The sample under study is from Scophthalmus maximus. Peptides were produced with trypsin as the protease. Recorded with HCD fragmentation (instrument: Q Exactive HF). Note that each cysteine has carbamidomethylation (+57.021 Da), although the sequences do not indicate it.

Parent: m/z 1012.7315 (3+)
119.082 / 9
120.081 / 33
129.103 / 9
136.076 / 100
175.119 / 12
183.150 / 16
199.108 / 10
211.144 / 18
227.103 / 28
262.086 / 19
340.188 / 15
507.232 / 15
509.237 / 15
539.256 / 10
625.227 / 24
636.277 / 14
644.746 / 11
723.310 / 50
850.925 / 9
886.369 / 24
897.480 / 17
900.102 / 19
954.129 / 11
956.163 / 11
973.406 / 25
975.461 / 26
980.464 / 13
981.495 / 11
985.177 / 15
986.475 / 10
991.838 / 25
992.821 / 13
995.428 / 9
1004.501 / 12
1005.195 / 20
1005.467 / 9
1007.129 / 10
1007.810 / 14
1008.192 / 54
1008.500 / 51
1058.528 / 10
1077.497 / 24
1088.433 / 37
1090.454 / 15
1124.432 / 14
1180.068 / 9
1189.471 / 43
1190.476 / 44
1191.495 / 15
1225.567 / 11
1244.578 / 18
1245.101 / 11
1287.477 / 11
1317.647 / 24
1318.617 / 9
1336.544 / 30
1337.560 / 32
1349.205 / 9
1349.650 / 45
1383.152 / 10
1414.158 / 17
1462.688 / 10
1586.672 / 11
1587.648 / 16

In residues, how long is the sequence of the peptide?
It has 24 residues.

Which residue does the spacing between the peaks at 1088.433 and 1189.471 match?
With a residue mass of 101.048, threonine (T) matches the gap of 101.038.

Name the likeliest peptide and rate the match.
TCTFDPNCQYYSYFTDSYSESNMR [99%]

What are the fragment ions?
Y immonium 136.076
y6 723.310
y10 iso1 1190.476
y10 1189.471
y9 1088.433
F immonium 120.081
y11 1336.544
y8 973.406
y7 886.369
b5 625.227
b2 262.086
y4 507.232
y5 636.277
y1 175.119
b10 1287.477

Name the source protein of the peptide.
Apple domain-containing protein (F2P81_023437, A0A6A4RX04), residues 818 to 841; the same sequence is also encoded elsewhere (other genes: 2).

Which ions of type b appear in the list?
b2, b5 and b10.

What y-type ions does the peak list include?
y1, y4, y5, y6, y7, y8, y9, y10 and y11.

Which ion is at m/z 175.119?
The peak at m/z 175.119 is assigned to y1, which represents the last residue (R), charge 1+.